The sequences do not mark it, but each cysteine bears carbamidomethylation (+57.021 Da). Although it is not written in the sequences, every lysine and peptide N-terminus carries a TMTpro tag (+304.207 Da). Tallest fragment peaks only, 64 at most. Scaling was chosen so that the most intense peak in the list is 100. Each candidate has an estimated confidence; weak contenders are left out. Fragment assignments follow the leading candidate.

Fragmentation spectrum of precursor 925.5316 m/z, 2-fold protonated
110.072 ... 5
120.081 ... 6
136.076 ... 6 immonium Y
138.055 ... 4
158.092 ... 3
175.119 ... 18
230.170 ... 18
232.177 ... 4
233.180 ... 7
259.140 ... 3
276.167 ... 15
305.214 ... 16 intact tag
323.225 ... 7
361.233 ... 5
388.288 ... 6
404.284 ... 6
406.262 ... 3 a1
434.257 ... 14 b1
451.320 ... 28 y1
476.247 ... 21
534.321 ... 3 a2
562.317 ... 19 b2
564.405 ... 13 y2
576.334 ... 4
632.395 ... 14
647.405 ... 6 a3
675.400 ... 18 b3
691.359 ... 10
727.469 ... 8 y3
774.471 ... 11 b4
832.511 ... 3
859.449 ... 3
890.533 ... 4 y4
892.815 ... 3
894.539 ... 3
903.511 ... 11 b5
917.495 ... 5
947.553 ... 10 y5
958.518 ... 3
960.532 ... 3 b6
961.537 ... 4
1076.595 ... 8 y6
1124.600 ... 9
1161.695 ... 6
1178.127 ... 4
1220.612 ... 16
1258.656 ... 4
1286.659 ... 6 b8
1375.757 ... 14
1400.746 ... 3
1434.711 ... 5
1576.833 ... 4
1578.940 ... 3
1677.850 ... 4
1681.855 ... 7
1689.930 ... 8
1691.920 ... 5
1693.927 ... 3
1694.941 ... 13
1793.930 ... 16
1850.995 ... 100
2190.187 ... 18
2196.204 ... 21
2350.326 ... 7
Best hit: EQIVEGYYLK
Match confidence: confident
Other contenders: none
Elemental formula: C74[13C]14H138N14[15N]4O24 | Bond coverage: 9 of 9 | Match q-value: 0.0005 | Source protein: Ras GTPase-activating protein 1 (RASA1, P20936) | Measured neutral mass: 1849.049 Da | Order not fixed by the main ion series: none

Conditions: Sample origin: Homo sapiens. The study seeks molecular signatures of myocardial recovery (reverse remodeling) after left ventricular assist device support in heart failure. Paired pre- and post-LVAD myocardial samples from responders and non-responders, plus non-failing control hearts, were profiled by RNA-seq and TMT proteomics and phosphoproteomics, with follow-up in rodent cardiomyocytes and engineered heart tissues. The proteins were cleaved with trypsin. For these measurements the instrument was Q Exactive HF-X. The software merged each recognised isotope cluster into one peak at charge 1.